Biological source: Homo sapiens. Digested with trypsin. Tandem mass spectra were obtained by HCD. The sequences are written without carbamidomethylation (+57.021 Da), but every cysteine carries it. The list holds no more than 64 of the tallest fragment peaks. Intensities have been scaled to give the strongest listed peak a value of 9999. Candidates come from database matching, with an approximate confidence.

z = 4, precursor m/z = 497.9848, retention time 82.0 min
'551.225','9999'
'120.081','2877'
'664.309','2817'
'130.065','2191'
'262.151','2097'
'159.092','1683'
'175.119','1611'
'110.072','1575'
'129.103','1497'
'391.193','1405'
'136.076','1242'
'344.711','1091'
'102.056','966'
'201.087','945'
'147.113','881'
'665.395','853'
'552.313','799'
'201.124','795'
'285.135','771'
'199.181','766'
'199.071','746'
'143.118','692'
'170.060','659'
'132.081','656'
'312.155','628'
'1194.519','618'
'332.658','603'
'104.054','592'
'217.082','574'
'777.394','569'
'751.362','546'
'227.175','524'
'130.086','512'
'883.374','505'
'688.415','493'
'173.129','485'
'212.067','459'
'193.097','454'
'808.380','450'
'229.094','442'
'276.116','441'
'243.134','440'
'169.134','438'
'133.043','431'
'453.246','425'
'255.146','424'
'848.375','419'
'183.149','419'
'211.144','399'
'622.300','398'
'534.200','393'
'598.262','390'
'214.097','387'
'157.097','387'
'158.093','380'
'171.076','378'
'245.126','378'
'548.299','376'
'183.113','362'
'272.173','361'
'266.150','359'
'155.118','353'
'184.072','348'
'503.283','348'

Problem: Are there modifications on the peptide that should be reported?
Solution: None to report.

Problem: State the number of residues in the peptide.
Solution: Its length is 17 residues.

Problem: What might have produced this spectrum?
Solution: NNDALHMSLESLICESR [99%]

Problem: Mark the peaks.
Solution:
m/z 551.225: y4
m/z 664.309: y5
m/z 262.151: y2
m/z 175.119: y1
m/z 110.072: immonium H
m/z 391.193: y3
m/z 102.056: immonium E
m/z 201.124: internal SL
m/z 199.181: internal LI-CO
m/z 199.071: internal ES-H2O
m/z 1194.519: b11-H2O
m/z 332.658: y5++
m/z 104.054: immonium M
m/z 217.082: internal ES
m/z 777.394: y6
m/z 227.175: internal LI
m/z 883.374: b8
m/z 173.129: internal SL-CO
m/z 212.067: b2-NH3
m/z 229.094: b2
m/z 276.116: y4++
m/z 243.134: internal LE
m/z 133.043: immonium C(cam)
m/z 534.200: y4-NH3
m/z 598.262: b11-NH3++
m/z 158.093: y1-NH3
m/z 245.126: y2-NH3
m/z 183.113: internal SL-H2O

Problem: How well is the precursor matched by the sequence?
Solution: Using the theoretical m/z of 497.9846, one obtains an error of +0.5 ppm.

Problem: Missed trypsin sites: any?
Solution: No, none.

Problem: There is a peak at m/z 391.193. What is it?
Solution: m/z 391.193 is labelled y3, which refers to the last 3 residues (ESR), charge 1+.